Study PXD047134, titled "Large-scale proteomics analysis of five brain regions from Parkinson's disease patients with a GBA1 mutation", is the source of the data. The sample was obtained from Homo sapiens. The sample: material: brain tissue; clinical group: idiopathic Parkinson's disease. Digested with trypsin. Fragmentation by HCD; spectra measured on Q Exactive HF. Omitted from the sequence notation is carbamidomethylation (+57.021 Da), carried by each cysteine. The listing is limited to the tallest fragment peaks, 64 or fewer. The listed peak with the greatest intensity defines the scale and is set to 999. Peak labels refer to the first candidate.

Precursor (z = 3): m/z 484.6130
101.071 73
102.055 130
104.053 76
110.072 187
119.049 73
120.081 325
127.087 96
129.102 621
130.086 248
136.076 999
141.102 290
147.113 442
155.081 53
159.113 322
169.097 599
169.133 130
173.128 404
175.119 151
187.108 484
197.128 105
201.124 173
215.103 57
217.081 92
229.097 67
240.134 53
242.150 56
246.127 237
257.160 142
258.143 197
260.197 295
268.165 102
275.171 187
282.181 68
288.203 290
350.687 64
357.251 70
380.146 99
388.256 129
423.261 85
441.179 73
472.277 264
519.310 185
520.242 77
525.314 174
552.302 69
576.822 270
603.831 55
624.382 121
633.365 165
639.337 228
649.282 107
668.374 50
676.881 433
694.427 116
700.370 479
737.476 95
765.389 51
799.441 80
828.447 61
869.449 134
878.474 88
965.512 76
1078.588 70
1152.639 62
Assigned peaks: [(147.11, "y1 +K"), (275.17, "y2 +Q"), (388.26, "y3 +I"), (525.31, "y4 +H"), (624.38, "y5 +V"), (519.31, "y9^2"), (1152.64, "y10 +D"), (576.82, "y10^2"), (633.37, "y11^2 +L"), (676.88, "y12^2 +S"), (187.11, "b2 +VS"), (828.45, "b8"), (129.10, "y1-H2O"), (130.09, "y1-NH3"), (257.16, "y2-H2O"), (258.14, "y2-NH3"), (668.37, "y12-NH3^2"), (169.10, "b2-H2O"), (282.18, "b3-H2O"), (159.11, "a2"), (101.07, "immonium Q"), (110.07, "immonium H")]
Leading candidate: VSLDGDKLVHIQK [very strong, 99%]
PTMs: none
Formula: C64H110N18O20
Calculated mass: 1450.8144 Da
Matched intensity: 44%
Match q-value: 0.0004
Protein's organism: Homo sapiens
Precursor neutral mass: 1450.817 Da
Cleavage: one end was not made by the enzyme
Residues whose order the peaks leave open: G5-L8